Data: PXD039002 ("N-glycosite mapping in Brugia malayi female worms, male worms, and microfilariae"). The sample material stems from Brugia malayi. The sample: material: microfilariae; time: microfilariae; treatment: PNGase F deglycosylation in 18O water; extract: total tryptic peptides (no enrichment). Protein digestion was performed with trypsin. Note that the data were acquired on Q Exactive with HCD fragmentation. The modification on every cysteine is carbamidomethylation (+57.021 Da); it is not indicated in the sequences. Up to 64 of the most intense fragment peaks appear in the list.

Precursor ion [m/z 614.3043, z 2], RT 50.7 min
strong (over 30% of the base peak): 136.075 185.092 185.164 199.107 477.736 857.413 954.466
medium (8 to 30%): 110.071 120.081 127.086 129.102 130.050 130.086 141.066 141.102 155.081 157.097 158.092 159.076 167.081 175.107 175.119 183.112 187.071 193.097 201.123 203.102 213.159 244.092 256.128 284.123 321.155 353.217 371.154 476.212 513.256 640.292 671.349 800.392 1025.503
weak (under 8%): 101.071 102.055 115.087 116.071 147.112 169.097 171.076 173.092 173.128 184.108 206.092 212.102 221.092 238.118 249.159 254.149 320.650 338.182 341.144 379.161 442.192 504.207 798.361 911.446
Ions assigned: 185.092: b2-H2O, 954.466: y8, 477.736: y8++, 857.413: y7, 136.075: Y immonium, 671.349: y5, 256.128: b3-H2O, 513.256: y9++, 175.119: y1, 155.081: int. PG, 1025.503: y9, 175.107: a2, 800.392: y6, 193.097: int. GY-CO, 203.102: b2, 284.123: int. PGE, 321.155: y2-NH3, 127.086: int. PG-CO, 159.076: int. GE-CO, 158.092: y1-NH3, 141.102: int. AP-CO, 187.071: int. GE, 244.092: int. GEG, 338.182: y2, 341.144: int. PGEG, 173.092: int. TA, 504.207: int. PGEGY, 221.092: int. GY, 169.097: int. AP, 102.055: E immonium
Candidates, best first:
- TTAPGEGYIYR, 0.99
Precursor mass error: +0.7 ppm
Intensity explained: 59%
Cleavages seen: 7 of 10
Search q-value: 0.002
Measured neutral mass: 1226.594 Da
Order taken from the database: G7-I9